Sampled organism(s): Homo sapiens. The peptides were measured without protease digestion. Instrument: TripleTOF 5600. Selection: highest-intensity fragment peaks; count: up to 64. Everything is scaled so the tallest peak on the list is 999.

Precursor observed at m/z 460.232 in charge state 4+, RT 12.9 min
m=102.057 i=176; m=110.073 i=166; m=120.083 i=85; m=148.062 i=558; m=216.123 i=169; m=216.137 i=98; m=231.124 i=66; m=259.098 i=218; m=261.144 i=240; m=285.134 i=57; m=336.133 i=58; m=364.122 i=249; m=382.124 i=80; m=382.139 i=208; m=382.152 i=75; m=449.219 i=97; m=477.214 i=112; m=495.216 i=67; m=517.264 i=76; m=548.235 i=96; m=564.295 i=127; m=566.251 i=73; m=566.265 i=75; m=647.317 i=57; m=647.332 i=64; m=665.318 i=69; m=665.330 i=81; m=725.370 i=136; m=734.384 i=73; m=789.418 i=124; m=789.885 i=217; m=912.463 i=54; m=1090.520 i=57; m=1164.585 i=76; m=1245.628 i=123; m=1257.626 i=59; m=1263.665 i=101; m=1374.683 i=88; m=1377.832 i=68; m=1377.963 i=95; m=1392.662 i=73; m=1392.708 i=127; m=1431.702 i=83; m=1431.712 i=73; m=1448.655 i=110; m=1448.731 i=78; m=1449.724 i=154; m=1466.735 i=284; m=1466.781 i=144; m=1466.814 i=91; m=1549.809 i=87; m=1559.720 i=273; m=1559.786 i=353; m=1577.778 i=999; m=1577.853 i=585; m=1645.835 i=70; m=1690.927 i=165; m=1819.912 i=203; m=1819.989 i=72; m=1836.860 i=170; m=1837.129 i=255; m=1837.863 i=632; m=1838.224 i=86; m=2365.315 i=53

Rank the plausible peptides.
#1 EDHLAVKHFSVEGQLE 99%

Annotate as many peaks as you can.
- a1, 102.057
- H immonium, 110.073
- F immonium, 120.083
- y1, 148.062
- y2, 261.144
- int HF, 285.134
- b3-H2O, 364.122
- b3, 382.139
- b4-H2O, 477.214
- b4, 495.216
- b15³⁺, 564.295
- b5, 566.251
- b6-H2O, 647.317
- b6, 665.330
- b13²⁺, 725.370
- b8-H2O, 912.463
- b10, 1164.585
- b11-H2O, 1245.628
- b11, 1263.665
- b12-H2O, 1374.683
- b12, 1392.708
- b13-H2O, 1431.702
- b13, 1449.724
- a14, 1549.809
- b14-H2O, 1559.786
- b14, 1577.778

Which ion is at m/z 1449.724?
The ion b13 gives the peak at m/z 1449.724; it corresponds to the first 13 residues (EDHLAVKHFSVEG), charge 1+.

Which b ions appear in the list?
b3, b4, b5, b6, b10, b11, b12, b13, b14 and b15.